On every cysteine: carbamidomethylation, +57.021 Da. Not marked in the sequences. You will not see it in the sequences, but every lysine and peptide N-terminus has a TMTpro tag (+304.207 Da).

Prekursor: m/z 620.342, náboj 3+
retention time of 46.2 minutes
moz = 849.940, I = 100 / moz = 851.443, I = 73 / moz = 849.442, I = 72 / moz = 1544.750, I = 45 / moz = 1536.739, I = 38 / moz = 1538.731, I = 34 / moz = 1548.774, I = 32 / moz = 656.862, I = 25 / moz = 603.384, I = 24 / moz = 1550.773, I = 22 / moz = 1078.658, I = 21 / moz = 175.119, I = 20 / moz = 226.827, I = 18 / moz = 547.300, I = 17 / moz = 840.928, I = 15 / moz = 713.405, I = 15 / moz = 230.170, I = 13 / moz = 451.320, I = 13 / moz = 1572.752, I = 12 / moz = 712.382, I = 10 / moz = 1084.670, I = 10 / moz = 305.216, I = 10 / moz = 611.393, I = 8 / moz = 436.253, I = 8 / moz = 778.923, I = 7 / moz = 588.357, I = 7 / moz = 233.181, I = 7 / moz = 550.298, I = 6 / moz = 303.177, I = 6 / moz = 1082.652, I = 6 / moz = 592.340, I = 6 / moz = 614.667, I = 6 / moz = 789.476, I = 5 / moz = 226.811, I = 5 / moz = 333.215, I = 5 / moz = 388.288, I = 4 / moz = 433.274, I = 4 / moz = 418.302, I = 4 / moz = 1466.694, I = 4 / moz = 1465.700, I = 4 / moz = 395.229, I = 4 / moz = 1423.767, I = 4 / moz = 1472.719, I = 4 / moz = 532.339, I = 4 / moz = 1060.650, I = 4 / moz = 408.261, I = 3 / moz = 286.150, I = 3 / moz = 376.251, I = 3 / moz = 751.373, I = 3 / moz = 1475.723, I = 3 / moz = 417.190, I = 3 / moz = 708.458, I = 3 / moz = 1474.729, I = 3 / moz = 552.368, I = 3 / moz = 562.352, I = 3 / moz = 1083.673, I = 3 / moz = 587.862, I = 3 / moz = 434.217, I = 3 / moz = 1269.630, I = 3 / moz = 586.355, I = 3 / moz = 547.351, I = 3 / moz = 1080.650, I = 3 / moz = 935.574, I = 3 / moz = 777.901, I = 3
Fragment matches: y(1) +R 175.119, y(2) +Q 303.177, y(3) +M 434.217, y(4) +L 547.300, y(9) 1423.767, y(9)++ 712.382, b(1) +M 436.253, b(2) +N 550.298, b(4) +SN 751.373, b(5)++ +K 592.340, b(6)++ +E 656.862, b(7)++ +L 713.405, b(8)++ +M 778.923, y(2)-NH3 286.150, y(3)-NH3 417.190, a(1) 408.261, p-NH3+++ 614.667, intact tag 305.216
Possible identities:
#1 MNSNKELMQR (0.99)
Modifications: only the fixed ones
Matched intensity: 19%
Backbone bonds with an ion: 8 of 9
Precursor neutral mass: 1858.004 Da

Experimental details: The protease used was trypsin. The instrument in this experiment was Orbitrap Fusion Lumos.